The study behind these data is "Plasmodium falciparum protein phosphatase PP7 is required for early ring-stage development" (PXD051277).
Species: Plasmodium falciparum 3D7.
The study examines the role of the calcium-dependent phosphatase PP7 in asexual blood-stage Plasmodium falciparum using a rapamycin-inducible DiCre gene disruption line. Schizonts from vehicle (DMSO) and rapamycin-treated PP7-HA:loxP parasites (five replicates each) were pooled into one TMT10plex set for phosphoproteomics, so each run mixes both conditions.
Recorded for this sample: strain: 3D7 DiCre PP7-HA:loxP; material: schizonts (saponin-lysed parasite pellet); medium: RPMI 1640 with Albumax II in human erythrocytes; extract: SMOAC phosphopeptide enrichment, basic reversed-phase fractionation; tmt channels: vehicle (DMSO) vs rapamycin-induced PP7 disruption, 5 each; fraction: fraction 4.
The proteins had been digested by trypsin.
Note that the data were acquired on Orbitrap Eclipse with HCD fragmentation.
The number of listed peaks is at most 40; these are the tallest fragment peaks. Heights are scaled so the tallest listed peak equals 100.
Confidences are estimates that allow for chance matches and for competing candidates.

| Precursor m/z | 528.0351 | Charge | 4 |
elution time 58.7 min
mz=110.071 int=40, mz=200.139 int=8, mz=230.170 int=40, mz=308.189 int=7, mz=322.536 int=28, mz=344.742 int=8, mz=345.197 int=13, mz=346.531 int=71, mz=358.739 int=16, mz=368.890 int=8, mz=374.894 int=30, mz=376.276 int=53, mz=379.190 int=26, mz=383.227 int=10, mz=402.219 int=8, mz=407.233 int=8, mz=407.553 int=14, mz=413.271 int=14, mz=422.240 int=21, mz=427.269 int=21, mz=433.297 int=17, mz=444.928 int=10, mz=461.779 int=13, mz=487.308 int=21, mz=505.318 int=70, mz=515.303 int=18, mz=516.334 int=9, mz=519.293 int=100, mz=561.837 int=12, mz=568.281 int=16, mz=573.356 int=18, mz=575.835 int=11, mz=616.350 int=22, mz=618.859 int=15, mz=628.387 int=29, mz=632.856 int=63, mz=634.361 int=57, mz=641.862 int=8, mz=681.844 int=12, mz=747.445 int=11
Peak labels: y1 (376.276) | y2 (505.318) | y3 (634.361) | y4 (747.445) | b2(2+) (358.739) | b3(2+) (427.269) | b5(2+) (568.281) | b5(3+) (379.190) | b7(2+) (681.844) | y2-18 (487.308) | y3-18 (616.350) | y5-18(2+) (422.240) | b4-98(2+) (461.779) | b5-98(2+) (519.293) | b6-98(2+) (575.835) | b7-98(2+) (632.856) | immonium H (110.071) | tag ion (230.170)
ID: (tmt)-EK(tmt)HS(ph)DINIEEK(tmt) (confidence 0.99)
Mods: a TMT 6/10/11-plex tag on the N-terminus, a TMT 6/10/11-plex tag on K2, phosphorylation on S4 and a TMT 6/10/11-plex tag on K11
Chemical formula: C80[13C]12H153N19[15N]3O31P
Precursor mass error: -0.5 ppm
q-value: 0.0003
Protein: Uncharacterized protein (PF3D7_1308400, C0H5A6)
Measured neutral mass: 2108.111 Da